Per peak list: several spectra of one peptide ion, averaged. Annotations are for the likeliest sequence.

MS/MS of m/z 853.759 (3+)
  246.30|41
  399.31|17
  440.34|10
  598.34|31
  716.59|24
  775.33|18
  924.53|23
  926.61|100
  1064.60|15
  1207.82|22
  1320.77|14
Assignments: 246.30: y2; 716.59: y8; 926.61: y10; 1207.82: y13; 1320.77: y14; 775.33: y16²⁺; 399.31: b4; 598.34: b7; 924.53: b9; 1064.60: b22²⁺
Hits: {"GFGHGAAYYSLDLSGHPLAGVGADVK": "90%"}
Modifications: none
Monoisotopic mass: 2558.2554 Da
Intensity explained: 97%
Order taken from the database: G1-H4, G5-A7, L11-D12, S14-H16, P17-L18, A19-G22, A23-D24, V25-K26

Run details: The sample comes from Zea mays. Fragmentation = HCD. Expect fragment mass errors of up to 0.5 m/z.